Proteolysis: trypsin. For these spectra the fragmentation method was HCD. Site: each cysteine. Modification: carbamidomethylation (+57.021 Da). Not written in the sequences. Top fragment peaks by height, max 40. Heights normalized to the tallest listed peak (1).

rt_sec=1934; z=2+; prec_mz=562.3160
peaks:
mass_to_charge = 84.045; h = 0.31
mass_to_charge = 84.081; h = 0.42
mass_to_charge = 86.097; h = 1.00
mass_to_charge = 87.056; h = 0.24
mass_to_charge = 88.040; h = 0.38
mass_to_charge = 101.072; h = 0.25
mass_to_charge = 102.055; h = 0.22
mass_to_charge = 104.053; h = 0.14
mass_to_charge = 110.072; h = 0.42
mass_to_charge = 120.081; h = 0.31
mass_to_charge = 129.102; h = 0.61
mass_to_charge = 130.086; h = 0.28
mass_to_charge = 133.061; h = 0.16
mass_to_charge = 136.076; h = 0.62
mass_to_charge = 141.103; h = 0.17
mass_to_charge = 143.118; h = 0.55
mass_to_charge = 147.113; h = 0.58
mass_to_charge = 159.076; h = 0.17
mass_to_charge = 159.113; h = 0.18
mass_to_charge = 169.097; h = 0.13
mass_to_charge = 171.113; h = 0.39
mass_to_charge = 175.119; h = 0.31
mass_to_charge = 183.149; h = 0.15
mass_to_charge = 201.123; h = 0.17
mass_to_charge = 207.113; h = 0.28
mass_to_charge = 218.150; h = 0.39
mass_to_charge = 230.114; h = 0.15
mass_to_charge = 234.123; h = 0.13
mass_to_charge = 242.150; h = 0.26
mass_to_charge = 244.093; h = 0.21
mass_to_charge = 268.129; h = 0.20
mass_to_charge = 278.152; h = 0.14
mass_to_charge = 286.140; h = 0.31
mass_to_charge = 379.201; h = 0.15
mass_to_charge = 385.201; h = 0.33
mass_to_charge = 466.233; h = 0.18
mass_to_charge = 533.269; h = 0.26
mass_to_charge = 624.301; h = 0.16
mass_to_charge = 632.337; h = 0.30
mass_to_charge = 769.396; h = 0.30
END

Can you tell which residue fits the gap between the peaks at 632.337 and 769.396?
A difference of 137.059 is observed; it matches histidine (H), residue mass 137.059.

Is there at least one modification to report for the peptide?
No, nothing to report.

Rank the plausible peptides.
VAALHVTEGAR
Confidence: secure

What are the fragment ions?
175.119 y1 +R, 533.269 y5, 632.337 y6 +V, 769.396 y7 +H, 385.201 y7(2+), 171.113 b2 +VA, 242.150 b3 +A, 143.118 a2, 84.045 Imm-E-18, 86.097 Imm-L/I, 102.055 Imm-E, 110.072 Imm-H

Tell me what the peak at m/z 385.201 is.
The ion y7(2+) accounts for m/z 385.201: the last 7 residues (HVTEGAR), charge 2+.

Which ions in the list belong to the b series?
b2 and b3.